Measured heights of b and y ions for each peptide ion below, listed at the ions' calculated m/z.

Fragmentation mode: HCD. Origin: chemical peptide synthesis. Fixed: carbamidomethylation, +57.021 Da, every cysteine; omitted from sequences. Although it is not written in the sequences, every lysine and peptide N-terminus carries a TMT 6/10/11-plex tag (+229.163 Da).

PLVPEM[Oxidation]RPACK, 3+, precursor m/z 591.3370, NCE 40
327.223	30	b1
352.702	120	y4^2
376.276	180	y1
430.752	100	y5^2
440.307	679	b2
504.270	40	y6^2
534.807	20	b7^2
536.306	240	y2
539.375	999	b3
607.344	170	y3
617.318	20	y8^2
636.428	20	b4
666.852	10	y9^2
704.396	679	y4
765.471	240	b5
1233.628	10	y8

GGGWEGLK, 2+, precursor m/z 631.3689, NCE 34
287.192	290	b1
344.213	190	b2
376.276	799	y1
401.235	240	b3
489.360	160	y2
546.381	999	y3
587.314	360	b4
675.424	310	y4
716.357	699	b5
773.378	300	b6
861.503	90	y5
886.462	290	b7
918.525	60	y6
975.546	130	y7

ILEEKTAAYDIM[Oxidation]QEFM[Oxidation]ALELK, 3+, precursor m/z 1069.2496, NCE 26
376.276	500	y1
796.950	999	b10^2
853.492	500	b11^2
1055.561	500	b14^2

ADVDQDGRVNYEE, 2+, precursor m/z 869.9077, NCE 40
148.060	20	y1
277.103	30	y2
301.207	250	b1
416.234	999	b2
515.303	240	b3
543.773	130	b8^2
554.209	10	y4
593.307	10	b9^2
630.330	669	b4
650.328	70	b10^2
731.860	30	b11^2
758.388	140	b5
796.381	60	b12^2
809.379	30	y6
866.400	749	y7
873.415	330	b6
930.437	60	b7
981.427	50	y8
1109.486	210	y9
1224.513	50	y10
1323.581	110	y11
1438.608	30	y12

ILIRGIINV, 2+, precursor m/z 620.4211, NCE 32
118.086	40	y1
232.129	460	y2
343.254	599	b1
345.213	130	y3
363.265	330	b4^2
391.776	110	b5^2
448.318	220	b6^2
456.338	240	b2
504.860	420	b7^2
561.882	999	b8^2
569.422	130	b3
671.420	120	y6
784.504	200	y7
897.588	679	y8
1008.713	150	b7

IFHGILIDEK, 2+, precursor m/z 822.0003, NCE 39
343.254	999	b1
376.276	430	y1
399.247	20	b5^2
455.789	10	b6^2
490.323	779	b2
505.318	989	y2
569.845	20	b8^2
577.343	80	y8^2
620.345	470	y3
627.382	390	b3
650.877	20	y9^2
684.403	470	b4
733.429	350	y4
797.487	380	b5
846.513	390	y5
910.571	240	b6
959.597	110	y6
1016.619	500	y7
1023.655	100	b7
1138.682	220	b8
1153.678	210	y8
1267.725	50	b9
1300.746	210	y9

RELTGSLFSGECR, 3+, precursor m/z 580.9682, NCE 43
175.119	629	y1
193.639	170	b1^2
258.161	230	b2^2
314.703	40	b3^2
335.150	999	y2
386.271	110	b1
393.737	190	b5^2
437.253	519	b6^2
464.192	80	y3
493.795	310	b7^2
515.314	100	b2
521.214	360	y4
567.329	80	b8^2
608.246	979	y5
610.845	50	b9^2
628.398	30	b3
639.356	60	b10^2
703.878	20	b11^2
729.446	40	b4
755.314	539	y6
786.467	80	b5
868.398	80	y7
873.499	180	b6
986.583	60	b7
1012.452	60	y9

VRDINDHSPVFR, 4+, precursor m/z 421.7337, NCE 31
175.119	80	y1
243.174	10	b2^2
259.658	240	y4^2
300.687	60	b3^2
303.174	30	y5^2
322.187	130	y2
360.531	120	b7^3
389.542	90	b8^3
414.250	50	b5^2
421.256	170	y3
421.893	10	b9^3
471.764	999	b6^2
503.939	10	b11^3
518.309	500	y4
540.293	160	b7^2
583.809	40	b8^2
605.341	100	y5
942.521	20	b6

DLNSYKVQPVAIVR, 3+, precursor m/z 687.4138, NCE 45
175.119	999	y1
274.187	130	y2
345.197	969	b1
387.271	90	y3
441.282	30	y8^2
458.281	240	b2
557.377	50	y5
572.324	360	b3
590.342	739	b6^2
619.911	40	y9^2
639.877	320	b7^2
654.430	450	y6
659.356	370	b4
703.906	639	b8^2
744.959	30	y11^2
752.432	40	b9^2
782.488	200	y7
801.980	110	y12^2
822.419	270	b5
858.522	40	y13^2
881.557	230	y8
943.561	40	b13^2
1179.677	40	b6
1238.815	40	y9
1278.746	30	b7
1488.910	20	y11

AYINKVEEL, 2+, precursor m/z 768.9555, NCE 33
301.207	300	b1
464.271	230	b2
524.831	330	b5^2
574.366	490	b6^2
577.355	180	b3
638.887	819	b7^2
691.398	110	b4
703.408	999	b8^2
846.513	80	y5
960.556	200	y6
1073.640	120	y7
1236.704	180	y8

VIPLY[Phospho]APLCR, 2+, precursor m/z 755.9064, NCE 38
175.119	180	y1
329.239	999	b1
335.150	150	y2
442.323	709	b2
535.249	60	y8^2
539.375	10	b3
545.286	130	y4
616.324	60	y5
652.460	70	b4
859.353	40	y6
895.489	50	b5
966.526	70	b6
972.437	30	y7
1069.490	450	y8
1176.663	20	b8
1182.574	120	y9

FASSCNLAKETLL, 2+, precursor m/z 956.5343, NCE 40
245.186	20	y2
377.239	999	b1
448.276	629	b2
535.308	430	b3
622.340	240	b4
719.400	320	b9^2
782.370	260	b5
783.921	390	b10^2
832.534	290	y5
834.445	170	b11^2
890.987	40	b12^2
896.413	889	b6
903.571	250	y6
1009.497	559	b7
1016.655	90	y7
1080.535	460	b8
1130.698	60	y8
1290.729	40	y9
1464.793	50	y11
1535.830	30	y12

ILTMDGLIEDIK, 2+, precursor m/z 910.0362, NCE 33
343.254	579	b1
376.276	480	y1
456.338	350	b2
489.360	999	y2
557.386	250	b3
604.387	180	y3
688.427	150	b4
733.429	210	y4
803.453	519	b5
846.513	160	y5
860.475	200	b6
973.559	270	b7
1016.619	480	y7
1086.643	140	b8
1131.646	220	y8
1215.686	130	b9
1262.686	140	y9
1330.713	350	b10
1363.734	200	y10
1476.818	240	y11

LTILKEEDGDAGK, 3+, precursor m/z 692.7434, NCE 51
343.254	779	b1
376.276	260	y1
433.297	230	y2
444.302	999	b2
504.334	430	y3
557.386	430	b3
578.889	10	b6^2
619.361	40	y4
670.470	190	b4
676.383	190	y5
700.924	10	b8^2
729.434	20	b9^2
786.948	10	b10^2
791.410	60	y6
920.452	40	y7
1049.495	40	y8